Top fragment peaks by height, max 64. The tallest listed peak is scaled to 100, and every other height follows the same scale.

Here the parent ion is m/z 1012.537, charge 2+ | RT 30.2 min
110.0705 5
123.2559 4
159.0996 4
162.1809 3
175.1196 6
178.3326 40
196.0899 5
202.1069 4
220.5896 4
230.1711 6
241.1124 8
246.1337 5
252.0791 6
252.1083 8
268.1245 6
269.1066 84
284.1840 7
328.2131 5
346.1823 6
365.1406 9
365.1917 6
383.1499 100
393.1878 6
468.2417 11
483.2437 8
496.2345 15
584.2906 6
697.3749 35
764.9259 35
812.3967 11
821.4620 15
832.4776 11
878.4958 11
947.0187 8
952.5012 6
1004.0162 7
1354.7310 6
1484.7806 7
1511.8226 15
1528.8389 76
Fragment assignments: y1 at 175.1196, y3 at 346.1823, y4 at 483.2437, y5 at 584.2906, y6 at 697.3749, y7 at 812.3967, y11 at 1528.8389, y11²⁺ at 764.9259, y12²⁺ at 821.4620, y13²⁺ at 878.4958, y14²⁺ at 947.0187, b2 at 269.1066, b3 at 383.1499, b4 at 496.2345, y11-NH3 at 1511.8226, b3-H2O at 365.1406, a2 at 241.1124, a4 at 468.2417, parent-NH3²⁺ at 1004.0162, int HN at 252.1083, int HNI at 365.1917, int PVYK(tmt)D at 832.4776, immonium H at 110.0705, intact tag at 230.1711
Top candidate: MHNIPVYK(tmt)DITHGNR
Chance of being right: 99%
Chemical formula: C86[13C]4H143N26[15N]O24S; Calculated monoisotopic mass: 2023.0625 Da; Bonds covered: 10 of 14; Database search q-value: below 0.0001; Protein match: Large ribosomal subunit protein mL49 (MRPL49, Q13405); Protein positions: 91-105; Observed mass: 2023.059 Da; Order not fixed by the main ion series: P5-K8, G13-N14

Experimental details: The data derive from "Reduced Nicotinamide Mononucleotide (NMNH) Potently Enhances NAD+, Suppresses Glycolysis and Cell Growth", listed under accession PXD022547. The material is from Homo sapiens. The sample: material: cultured cells. Digestion was done with trypsin. Fragmentation by HCD; spectra measured on Orbitrap Fusion Lumos.